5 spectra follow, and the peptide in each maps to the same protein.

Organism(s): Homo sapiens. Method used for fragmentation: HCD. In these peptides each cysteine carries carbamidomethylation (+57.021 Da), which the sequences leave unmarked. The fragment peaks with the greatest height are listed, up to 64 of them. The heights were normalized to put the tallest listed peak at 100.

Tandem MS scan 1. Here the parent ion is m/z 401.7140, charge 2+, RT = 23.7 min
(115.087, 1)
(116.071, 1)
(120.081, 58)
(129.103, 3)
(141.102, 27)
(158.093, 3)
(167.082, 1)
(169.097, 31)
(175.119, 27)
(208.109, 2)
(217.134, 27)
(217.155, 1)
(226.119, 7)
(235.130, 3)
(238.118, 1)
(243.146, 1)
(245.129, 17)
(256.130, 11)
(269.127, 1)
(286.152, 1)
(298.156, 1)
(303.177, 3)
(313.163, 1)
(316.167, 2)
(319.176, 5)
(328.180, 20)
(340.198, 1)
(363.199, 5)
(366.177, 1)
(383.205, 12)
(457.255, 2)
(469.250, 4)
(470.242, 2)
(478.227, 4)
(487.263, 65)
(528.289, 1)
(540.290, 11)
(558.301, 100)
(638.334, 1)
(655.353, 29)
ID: FPASPQR
P(correct): 0.99
Annotation: 175.119 y1, 303.177 y2, 487.263 y4, 558.301 y5, 655.353 y6, 328.180 y6++, 245.129 b2, 316.167 b3, 158.093 y1-NH3, 286.152 y2-NH3, 383.205 y3-NH3, 469.250 y4-H2O, 470.242 y4-NH3, 235.130 y4-H2O++, 540.290 y5-H2O, 319.176 y6-H2O++, 298.156 b3-H2O, 217.134 a2, 141.102 internal PA-CO, 169.097 internal PA, 226.119 internal PQ, 238.118 internal PAS-H2O, 256.130 internal PAS, 120.081 imm(F)

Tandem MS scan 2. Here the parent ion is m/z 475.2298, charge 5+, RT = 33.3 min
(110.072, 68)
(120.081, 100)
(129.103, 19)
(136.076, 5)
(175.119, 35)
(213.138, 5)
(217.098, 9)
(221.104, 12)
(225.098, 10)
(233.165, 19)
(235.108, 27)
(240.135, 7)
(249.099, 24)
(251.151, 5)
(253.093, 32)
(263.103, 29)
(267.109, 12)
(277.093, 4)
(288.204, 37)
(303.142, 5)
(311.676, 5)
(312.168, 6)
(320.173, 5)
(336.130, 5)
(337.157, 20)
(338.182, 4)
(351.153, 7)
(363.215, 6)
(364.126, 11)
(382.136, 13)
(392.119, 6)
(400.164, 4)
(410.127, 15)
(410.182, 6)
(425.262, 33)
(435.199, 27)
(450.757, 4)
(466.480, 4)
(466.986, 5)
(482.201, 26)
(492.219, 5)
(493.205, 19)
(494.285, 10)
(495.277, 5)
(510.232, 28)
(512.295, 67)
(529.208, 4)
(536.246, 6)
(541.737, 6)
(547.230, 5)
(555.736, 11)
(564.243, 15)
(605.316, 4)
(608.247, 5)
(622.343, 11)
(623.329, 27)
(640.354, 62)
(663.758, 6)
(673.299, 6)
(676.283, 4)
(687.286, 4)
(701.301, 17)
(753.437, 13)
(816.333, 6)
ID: KEHDYRDEHFDFIQSHIR
P(correct): 0.99
Annotation: 175.119 y1, 288.204 y2, 425.262 y3, 213.138 y3++, 512.295 y4, 640.354 y5, 753.437 y6, 450.757 y7++, 510.232 b4, 673.299 b5, 494.285 y4-H2O, 622.343 y5-H2O, 623.329 y5-NH3, 311.676 y5-H2O++, 312.168 y5-NH3++, 240.135 b2-H2O, 492.219 b4-H2O, 493.205 b4-NH3, 225.098 internal SH, 235.108 internal FD-CO, 249.099 internal EH-H2O, 251.151 internal HI, 253.093 internal HD, 263.103 internal FD, 267.109 internal EH, 320.173 internal YR, 338.182 internal SHI, 364.126 internal EHD-H2O, 382.136 internal EHD, 400.164 internal HFD, 435.199 internal DYR, 529.208 internal DEHF, 547.230 internal HFDF, 564.243 internal YRDE, 110.072 imm(H), 120.081 imm(F), 136.076 imm(Y)

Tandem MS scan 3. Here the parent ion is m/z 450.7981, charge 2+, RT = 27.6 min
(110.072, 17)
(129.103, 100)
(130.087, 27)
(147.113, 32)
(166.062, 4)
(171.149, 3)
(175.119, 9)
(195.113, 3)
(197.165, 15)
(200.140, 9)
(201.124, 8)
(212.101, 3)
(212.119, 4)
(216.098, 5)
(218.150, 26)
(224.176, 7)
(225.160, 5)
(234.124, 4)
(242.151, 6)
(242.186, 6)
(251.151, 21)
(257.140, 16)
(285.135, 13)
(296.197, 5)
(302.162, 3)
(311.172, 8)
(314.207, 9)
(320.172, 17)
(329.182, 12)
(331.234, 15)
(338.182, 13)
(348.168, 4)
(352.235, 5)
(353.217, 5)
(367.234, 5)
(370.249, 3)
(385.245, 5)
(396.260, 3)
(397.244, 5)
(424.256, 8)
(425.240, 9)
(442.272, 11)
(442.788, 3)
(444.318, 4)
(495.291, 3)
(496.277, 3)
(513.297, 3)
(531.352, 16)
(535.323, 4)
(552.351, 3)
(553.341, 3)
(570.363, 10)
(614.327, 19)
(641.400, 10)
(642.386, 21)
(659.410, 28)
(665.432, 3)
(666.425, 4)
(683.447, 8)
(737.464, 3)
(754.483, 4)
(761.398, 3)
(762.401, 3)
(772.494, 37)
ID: KLQSLLAK
P(correct): 0.99
Annotation: 147.113 y1, 218.150 y2, 331.234 y3, 444.318 y4, 531.352 y5, 659.410 y6, 772.494 y7, 242.186 b2, 370.249 b3, 570.363 b5, 683.447 b6, 754.483 b7, 129.103 y1-H2O, 130.087 y1-NH3, 200.140 y2-H2O, 201.124 y2-NH3, 314.207 y3-NH3, 641.400 y6-H2O, 642.386 y6-NH3, 224.176 b2-H2O, 225.160 b2-NH3, 352.235 b3-H2O, 353.217 b3-NH3, 552.351 b5-H2O, 553.341 b5-NH3, 665.432 b6-H2O, 666.425 b6-NH3, 737.464 b7-NH3, 216.098 internal QS, 242.151 internal LQ, 311.172 internal LQS-H2O, 329.182 internal LQS, 385.245 internal SLLA

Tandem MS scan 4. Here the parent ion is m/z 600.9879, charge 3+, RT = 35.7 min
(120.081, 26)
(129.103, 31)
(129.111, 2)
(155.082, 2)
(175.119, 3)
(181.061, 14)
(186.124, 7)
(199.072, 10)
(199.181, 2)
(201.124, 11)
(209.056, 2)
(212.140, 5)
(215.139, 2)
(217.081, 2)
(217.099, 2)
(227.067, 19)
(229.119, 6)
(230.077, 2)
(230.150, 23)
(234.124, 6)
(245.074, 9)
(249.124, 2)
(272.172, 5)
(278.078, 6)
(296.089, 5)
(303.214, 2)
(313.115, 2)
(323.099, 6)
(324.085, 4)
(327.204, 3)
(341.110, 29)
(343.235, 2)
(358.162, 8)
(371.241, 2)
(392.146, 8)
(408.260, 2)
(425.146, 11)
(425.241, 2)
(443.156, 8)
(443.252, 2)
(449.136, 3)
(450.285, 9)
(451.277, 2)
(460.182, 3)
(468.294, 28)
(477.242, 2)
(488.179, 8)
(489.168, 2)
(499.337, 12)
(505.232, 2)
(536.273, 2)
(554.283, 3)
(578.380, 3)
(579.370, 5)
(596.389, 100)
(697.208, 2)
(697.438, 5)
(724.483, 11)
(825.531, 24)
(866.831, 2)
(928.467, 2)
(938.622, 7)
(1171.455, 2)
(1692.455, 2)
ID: EDNFEDIITKPPVRK
P(correct): 0.99
Annotation: 303.214 y2, 499.337 y4, 596.389 y5, 724.483 y6, 825.531 y7, 938.622 y8, 245.074 b2, 129.103 y1-H2O, 227.067 b2-H2O, 341.110 b3-H2O, 488.179 b4-H2O, 217.081 a2, 201.124 internal DI-CO, 212.140 internal TK-H2O, 215.139 internal IT, 229.119 internal DI, 230.077 internal DN, 230.150 internal TK, 327.204 internal TKP, 343.235 internal ITK, 358.162 internal EDI, 392.146 internal FED, 443.252 internal DIIT, 450.285 internal PPVR, 505.232 internal FEDI, 120.081 imm(F)

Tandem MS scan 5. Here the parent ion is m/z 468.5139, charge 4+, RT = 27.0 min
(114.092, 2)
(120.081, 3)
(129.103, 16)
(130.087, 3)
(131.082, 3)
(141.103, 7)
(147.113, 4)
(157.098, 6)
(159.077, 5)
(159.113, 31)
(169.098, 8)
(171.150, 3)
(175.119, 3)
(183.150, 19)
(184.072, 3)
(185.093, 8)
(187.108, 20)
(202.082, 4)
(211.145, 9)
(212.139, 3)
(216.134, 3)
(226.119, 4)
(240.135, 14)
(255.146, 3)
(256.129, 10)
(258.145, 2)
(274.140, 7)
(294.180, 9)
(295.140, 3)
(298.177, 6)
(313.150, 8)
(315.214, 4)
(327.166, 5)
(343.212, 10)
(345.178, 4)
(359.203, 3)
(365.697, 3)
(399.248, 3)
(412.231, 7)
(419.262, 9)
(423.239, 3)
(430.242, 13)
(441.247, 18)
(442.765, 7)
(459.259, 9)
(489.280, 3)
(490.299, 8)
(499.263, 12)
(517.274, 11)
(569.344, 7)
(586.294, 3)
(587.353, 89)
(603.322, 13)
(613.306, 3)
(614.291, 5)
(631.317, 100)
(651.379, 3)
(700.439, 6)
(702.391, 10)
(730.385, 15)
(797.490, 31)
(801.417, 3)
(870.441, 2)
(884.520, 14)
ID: RSVSSNVASVSPIPAGSKK
P(correct): 0.99
Annotation: 147.113 y1, 419.262 y4, 490.299 y5, 587.353 y6, 294.180 y6++, 700.439 y7, 797.490 y8, 399.248 y8++, 884.520 y9, 442.765 y9++, 343.212 b3, 430.242 b4, 517.274 b5, 631.317 b6, 730.385 b7, 365.697 b7++, 801.417 b8, 129.103 y1-H2O, 130.087 y1-NH3, 569.344 y6-H2O, 412.231 b4-H2O, 499.263 b5-H2O, 613.306 b6-H2O, 614.291 b6-NH3, 870.441 b9-H2O, 315.214 a3, 489.280 a5, 603.322 a6, 702.391 a7, 131.082 internal AS-CO, 141.103 internal PA-CO, 157.098 internal SP-CO, 159.077 internal AS, 159.113 internal SV-CO, 169.098 internal PA, 183.150 internal PI-CO, 184.072 internal SN-H2O, 185.093 internal SP, 187.108 internal SV, 202.082 internal SN, 211.145 internal PI, 216.134 internal SK, 226.119 internal PAG, 240.135 internal VAS-H2O, 256.129 internal SVS-H2O, 258.145 internal VAS, 274.140 internal SVS, 298.177 internal SPI, 313.150 internal PAGS, 345.178 internal ASVS, 441.247 internal PAGSK

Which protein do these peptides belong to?
Cytoplasmic dynein 1 light intermediate chain 1 (DYNC1LI1, Q9Y6G9).

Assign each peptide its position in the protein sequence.
FPASPQR (204-210), KEHDYRDEHFDFIQSHIR (255-272), EDNFEDIITKPPVRK (346-360), KLQSLLAK (378-385), RSVSSNVASVSPIPAGSKK (411-429).

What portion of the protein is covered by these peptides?
They cover 13% of the protein, 67 of its 523 residues.